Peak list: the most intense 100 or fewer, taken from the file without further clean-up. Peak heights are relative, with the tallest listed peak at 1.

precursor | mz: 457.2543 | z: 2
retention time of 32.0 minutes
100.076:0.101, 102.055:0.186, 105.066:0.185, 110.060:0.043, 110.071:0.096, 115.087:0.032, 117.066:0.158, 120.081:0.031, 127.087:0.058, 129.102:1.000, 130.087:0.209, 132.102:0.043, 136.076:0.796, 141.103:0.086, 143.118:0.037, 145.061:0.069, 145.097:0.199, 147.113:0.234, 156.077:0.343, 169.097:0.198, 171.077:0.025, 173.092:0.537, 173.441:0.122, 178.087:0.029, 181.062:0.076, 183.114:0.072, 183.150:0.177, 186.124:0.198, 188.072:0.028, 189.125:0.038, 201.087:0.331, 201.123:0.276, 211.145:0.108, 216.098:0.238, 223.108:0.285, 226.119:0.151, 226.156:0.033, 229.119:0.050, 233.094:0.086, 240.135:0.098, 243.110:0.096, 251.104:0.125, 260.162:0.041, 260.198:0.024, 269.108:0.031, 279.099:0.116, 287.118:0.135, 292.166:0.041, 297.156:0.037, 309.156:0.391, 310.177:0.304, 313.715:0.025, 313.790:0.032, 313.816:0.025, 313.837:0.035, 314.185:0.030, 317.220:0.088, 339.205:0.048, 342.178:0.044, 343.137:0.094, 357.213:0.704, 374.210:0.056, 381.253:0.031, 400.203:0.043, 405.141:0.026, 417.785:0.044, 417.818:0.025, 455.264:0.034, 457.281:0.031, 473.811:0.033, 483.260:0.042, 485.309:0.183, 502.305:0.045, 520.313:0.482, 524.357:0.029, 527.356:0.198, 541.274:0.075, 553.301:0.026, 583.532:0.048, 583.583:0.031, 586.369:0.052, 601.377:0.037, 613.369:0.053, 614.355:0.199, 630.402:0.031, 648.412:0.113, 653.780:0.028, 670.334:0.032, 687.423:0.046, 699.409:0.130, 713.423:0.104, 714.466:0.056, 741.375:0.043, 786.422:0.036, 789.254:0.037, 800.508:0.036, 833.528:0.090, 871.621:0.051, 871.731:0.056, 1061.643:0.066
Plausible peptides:
  AEVEKPAGL, probability 99%
Modified residues: none
Chemical formula: C40H68N10O14
Error: +2.6 ppm
Matched intensity: 20%
Bonds covered: 7 of 8
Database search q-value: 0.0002
Precursor neutral mass: 912.494 Da
Fragment annotation: [(102.055, "imm. E"), (132.102, "y1"), (173.092, "a2"), (189.125, "y2"), (201.087, "b2"), (260.162, "y3"), (339.205, "y4-18"), (357.213, "y4"), (485.309, "y5"), (614.355, "y6"), (713.423, "y7")]

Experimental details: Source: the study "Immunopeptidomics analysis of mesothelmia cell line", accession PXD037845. In terms of species, the sample is from Homo sapiens. Protease treatment was omitted before the peptides were measured. The data come from Orbitrap Fusion.